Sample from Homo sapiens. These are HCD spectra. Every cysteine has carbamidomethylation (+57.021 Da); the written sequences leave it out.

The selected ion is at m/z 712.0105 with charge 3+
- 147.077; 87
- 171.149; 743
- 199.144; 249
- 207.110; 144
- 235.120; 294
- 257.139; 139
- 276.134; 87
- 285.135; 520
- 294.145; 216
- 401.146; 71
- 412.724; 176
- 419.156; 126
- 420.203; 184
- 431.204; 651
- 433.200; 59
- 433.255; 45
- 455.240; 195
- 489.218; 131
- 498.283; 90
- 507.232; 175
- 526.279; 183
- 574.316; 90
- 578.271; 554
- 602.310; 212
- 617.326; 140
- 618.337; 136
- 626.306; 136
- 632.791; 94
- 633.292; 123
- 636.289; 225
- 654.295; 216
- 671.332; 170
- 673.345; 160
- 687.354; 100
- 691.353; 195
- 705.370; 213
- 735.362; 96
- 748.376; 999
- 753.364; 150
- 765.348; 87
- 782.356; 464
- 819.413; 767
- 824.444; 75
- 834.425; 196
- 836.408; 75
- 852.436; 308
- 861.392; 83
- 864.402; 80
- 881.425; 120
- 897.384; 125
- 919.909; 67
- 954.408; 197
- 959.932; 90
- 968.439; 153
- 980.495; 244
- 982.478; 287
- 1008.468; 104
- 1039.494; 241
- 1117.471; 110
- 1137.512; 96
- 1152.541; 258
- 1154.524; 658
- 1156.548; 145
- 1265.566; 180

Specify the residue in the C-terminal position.
It is glutamine (Q).

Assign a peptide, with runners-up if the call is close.
VVPHGQSFQN(deam)GYAGIFHFQ, probability 0.99

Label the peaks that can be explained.
ion	m/z
y1	147.077
a2	171.149
b2	199.144
int PH	235.120
int FH-CO	257.139
y2-H2O	276.134
int FH	285.135
y2	294.145
y3	431.204
b4	433.255
int GIFH	455.240
int PHGQS	507.232
y4	578.271
b6	618.337
int PHGQSF	654.295
b7-H2O	687.354
y5	691.353
b7	705.370
y6	748.376
y7	819.413
a8	824.444
b8-H2O	834.425
b8	852.436
y16++	919.909
y17-NH3++	959.932
y17++	968.439
b9	980.495
y8	982.478
y9	1039.494
b11	1152.541
y10	1154.524
y11-NH3	1265.566